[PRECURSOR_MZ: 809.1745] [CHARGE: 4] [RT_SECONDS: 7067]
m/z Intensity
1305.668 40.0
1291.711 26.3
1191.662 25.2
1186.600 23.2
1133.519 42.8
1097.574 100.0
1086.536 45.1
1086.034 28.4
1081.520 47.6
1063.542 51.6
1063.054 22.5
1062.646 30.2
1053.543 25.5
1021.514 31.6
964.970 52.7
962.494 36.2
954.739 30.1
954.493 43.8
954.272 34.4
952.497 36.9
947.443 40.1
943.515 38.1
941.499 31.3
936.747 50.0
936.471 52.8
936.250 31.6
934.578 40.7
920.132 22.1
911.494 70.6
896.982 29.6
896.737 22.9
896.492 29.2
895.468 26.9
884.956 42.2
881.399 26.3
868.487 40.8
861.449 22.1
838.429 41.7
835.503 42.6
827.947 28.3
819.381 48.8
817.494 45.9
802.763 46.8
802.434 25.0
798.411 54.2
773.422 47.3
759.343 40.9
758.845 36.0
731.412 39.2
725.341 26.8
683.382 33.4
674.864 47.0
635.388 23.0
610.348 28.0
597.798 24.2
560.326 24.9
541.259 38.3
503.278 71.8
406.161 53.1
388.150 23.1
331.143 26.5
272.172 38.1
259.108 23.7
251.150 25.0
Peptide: VTLAHLTVVQELC[+57.0215]DMDLLK[+58.0055]TPEHFPIR
Confidence: 0.35
Fragment assignments: 635.39 = b6, 798.41 = y6, 817.49 = b8-H2O, 827.95 = y13^2, 835.50 = b8, 895.47 = y7, 934.58 = b9, 1062.65 = b10, 1086.54 = y17^2, 1191.66 = b11

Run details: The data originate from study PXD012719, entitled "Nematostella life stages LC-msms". The sample comes from Nematostella vectensis. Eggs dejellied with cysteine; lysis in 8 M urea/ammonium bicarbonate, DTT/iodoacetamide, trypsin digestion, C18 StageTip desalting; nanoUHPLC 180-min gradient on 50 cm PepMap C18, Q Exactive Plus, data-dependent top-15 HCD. Proteins were digested with trypsin. Frag. method: HCD.